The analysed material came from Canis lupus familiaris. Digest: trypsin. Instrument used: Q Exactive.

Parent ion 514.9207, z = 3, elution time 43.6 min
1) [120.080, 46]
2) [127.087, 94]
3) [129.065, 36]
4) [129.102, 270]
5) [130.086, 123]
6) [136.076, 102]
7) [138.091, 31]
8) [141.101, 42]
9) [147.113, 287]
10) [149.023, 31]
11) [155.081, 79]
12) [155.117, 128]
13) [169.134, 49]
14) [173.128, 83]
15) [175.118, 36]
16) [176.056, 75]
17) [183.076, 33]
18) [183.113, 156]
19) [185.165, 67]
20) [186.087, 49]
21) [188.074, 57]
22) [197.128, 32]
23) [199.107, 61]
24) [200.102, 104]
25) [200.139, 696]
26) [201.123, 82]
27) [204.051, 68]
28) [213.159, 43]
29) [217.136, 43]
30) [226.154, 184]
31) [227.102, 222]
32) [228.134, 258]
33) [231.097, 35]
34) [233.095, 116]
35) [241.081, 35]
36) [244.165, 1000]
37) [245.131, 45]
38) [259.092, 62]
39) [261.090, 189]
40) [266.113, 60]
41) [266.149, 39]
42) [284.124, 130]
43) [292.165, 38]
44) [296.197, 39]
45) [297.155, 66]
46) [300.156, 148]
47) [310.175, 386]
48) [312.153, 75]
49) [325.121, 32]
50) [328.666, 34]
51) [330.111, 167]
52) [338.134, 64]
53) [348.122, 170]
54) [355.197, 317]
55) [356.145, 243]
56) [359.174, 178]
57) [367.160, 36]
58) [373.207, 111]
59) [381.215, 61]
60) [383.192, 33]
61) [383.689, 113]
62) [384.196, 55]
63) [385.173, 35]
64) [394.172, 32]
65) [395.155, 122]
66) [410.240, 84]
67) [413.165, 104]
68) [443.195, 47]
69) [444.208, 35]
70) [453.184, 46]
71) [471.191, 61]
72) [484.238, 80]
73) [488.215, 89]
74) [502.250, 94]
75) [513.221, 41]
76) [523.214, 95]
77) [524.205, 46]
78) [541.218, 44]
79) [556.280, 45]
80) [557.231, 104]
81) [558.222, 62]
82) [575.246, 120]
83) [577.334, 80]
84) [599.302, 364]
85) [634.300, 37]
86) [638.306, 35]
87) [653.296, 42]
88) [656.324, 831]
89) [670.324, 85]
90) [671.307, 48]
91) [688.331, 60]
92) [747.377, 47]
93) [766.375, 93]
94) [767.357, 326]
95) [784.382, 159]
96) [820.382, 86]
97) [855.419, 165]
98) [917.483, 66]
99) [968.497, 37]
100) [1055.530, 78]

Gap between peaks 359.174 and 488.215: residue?
The gap amounts to 129.041; the matching residue is glutamate (E) at residue mass 129.043.

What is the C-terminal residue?
Residue: lysine (K).

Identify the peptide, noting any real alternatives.
  NLMESLAQGPEEPK	99%

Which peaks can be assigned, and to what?
- 147.113: y1
- 244.165: y2
- 373.207: y3
- 502.250: y4
- 599.302: y5
- 300.156: y5(2+)
- 656.324: y6
- 328.666: y6(2+)
- 784.382: y7
- 855.419: y8
- 968.497: y9
- 1055.530: y10
- 228.134: b2
- 359.174: b3
- 488.215: b4
- 575.246: b5
- 688.331: b6
- 129.102: y1-H2O
- 130.086: y1-NH3
- 226.154: y2-H2O
- 355.197: y3-H2O
- 484.238: y4-H2O
- 766.375: y7-H2O
- 767.357: y7-NH3
- 383.689: y7-H2O(2+)
- 471.191: b4-NH3
- 558.222: b5-NH3
- 670.324: b6-H2O
- 671.307: b6-NH3
- 200.139: a2
- 127.087: internal GP-CO
- 155.081: internal GP
- 173.128: internal SL-CO
- 183.113: internal SL-H2O
- 186.087: internal QG
- 199.107: internal PE-CO
- 200.102: internal AQ
- 201.123: internal SL
- 217.136: internal LM-CO
- 227.102: internal PE
- 231.097: internal EE-CO
- 233.095: internal ME-CO
- 241.081: internal EE-H2O
- 245.131: internal LM
- 259.092: internal EE
- 261.090: internal ME
- 266.113: internal GPE-H2O
- 284.124: internal GPE
- 330.111: internal MES-H2O
- 338.134: internal PEE-H2O
- 348.122: internal MES
- 356.145: internal PEE
- 413.165: internal GPEE

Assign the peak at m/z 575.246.
The signal at m/z 575.246 corresponds to b5, namely the first 5 residues (NLMES), charge 1+.

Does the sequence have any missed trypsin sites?
No missed sites.